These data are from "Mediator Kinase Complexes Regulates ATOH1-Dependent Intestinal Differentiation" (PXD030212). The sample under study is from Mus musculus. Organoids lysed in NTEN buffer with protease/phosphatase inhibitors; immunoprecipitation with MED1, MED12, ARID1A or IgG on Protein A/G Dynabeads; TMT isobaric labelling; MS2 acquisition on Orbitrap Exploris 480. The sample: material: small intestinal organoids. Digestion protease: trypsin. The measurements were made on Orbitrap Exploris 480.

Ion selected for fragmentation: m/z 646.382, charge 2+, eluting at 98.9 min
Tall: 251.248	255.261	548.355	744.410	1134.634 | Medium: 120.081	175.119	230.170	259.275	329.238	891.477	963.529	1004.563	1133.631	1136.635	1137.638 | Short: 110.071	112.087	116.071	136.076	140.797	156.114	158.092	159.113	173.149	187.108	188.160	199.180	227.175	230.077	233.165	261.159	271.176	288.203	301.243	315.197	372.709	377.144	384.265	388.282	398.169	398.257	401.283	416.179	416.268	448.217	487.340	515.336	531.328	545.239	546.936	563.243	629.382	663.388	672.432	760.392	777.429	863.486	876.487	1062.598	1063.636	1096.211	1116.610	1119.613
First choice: (+229.16)-VSVNDFIIR (firm)
Intensity explained: 58%
Bonds covered: 8 of 8
Protein: Pyruvate dehydrogenase protein X component, mitochondrial (Pdhx, Q8BKZ9)
Location: 326-334
Taxon: Mus musculus
Observed mass: 1290.749 Da
Stretches of unproven order: none
Matched peaks:
immonium R-NH3 112.087
immonium F 120.081
y(1)-NH3 158.092
internal-SV-CO 159.113
y(1) 175.119
internal-SV 187.108
internal-II-CO 199.180
internal-II 227.175
internal-ND 230.077
whole tag 230.170
internal-FI-CO 233.165
internal-FI 261.159
y(2)-NH3 271.176
y(2) 288.203
a(1) 301.243
b(1) 329.238
internal-NDF 377.144
y(3)-NH3 384.265
a(2) 388.282
b(2)-H2O 398.257
y(3) 401.283
internal-SVND 416.179
b(2) 416.268
a(3) 487.340
b(3) 515.336
y(4)-NH3 531.328
y(4) 548.355
b(4) 629.382
y(5) 663.388
b(5) 744.410
y(6)-NH3 760.392
y(6) 777.429
a(6) 863.486
y(7) 876.487
b(6) 891.477
y(8) 963.529
b(7) 1004.563